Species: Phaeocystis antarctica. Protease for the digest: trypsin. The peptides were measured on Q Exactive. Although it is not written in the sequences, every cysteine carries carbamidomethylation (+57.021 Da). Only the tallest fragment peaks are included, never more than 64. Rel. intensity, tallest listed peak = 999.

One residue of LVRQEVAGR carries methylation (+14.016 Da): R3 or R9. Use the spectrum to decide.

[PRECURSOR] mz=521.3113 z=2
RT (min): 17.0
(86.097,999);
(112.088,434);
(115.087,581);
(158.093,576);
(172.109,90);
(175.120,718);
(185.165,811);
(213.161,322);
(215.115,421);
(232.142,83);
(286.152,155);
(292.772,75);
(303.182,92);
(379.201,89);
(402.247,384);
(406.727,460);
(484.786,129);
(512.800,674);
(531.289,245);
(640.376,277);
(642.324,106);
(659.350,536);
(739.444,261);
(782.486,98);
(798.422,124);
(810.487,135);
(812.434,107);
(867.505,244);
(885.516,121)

y1 at 175.120, y4 at 402.247 and y6 at 659.350: consistent with R3, not with R9. The modification resides on R3; written in full, LVR(+14.02)QEVAGR.

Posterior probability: 90%
Assigned peaks:
Imm-L/I	86.097
Imm-R-17	112.088
y1-17	158.093
y1	175.120
a2	185.165
b2	213.161
y2-17	215.115
y2	232.142
y3-17	286.152
y3	303.182
y4	402.247
y7-17^2	406.727
precursor-17^2	512.800
y5	531.289
b5	640.376
y6-17	642.324
y6	659.350
b6	739.444
a7	782.486
b7	810.487
y7-17	812.434
b8	867.505